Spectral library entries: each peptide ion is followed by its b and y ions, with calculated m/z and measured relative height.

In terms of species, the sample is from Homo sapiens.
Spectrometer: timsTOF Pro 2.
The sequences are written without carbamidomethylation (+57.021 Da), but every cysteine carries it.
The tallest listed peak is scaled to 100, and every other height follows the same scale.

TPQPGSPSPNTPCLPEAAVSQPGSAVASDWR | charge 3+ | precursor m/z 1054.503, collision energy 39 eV
[327.166, 52] b3
[476.225, 46] y3
[481.241, 86] b5
[523.257, 83] y10++
[563.257, 59] y4
[568.273, 27] b6
[634.294, 82] y5
[665.325, 96] b7
[680.336, 100] y13++
[715.855, 62] y14++
[752.357, 75] b8
[804.400, 46] y7
[948.453, 62] y9
[1045.506, 52] y10
[1049.505, 67] y20++
[1064.501, 37] b11
[1260.597, 44] y12
[1321.584, 35] b13
[1359.665, 25] y13
[1434.668, 34] b14
[1660.764, 27] b16

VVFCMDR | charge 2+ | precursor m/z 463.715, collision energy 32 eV
[421.186, 55] y3
[506.243, 34] b4
[581.217, 66] y4
[637.284, 38] b5
[728.285, 100] y5
[827.354, 6] y6

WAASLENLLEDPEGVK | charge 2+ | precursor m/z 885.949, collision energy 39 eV
[258.124, 89] b2
[303.203, 68] y3
[329.161, 82] b3
[529.277, 58] b5
[529.298, 57] y5
[644.325, 55] y6
[658.320, 48] b6
[772.362, 8] b7
[773.368, 95] y7
[885.446, 63] b8
[886.452, 100] y8
[998.531, 43] b9
[999.536, 62] y9
[1113.579, 41] y10
[1242.600, 38] b11
[1242.621, 51] y11
[1355.705, 30] y12
[1442.737, 12] y13
[1513.774, 9] y14

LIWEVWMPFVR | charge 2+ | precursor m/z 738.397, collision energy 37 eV
[227.175, 69] b2
[518.309, 100] y4
[542.297, 83] b4
[641.366, 33] b5
[649.349, 27] y5
[827.445, 44] b6
[835.428, 61] y6
[934.497, 33] y7
[1063.539, 60] y8
[1249.619, 36] y9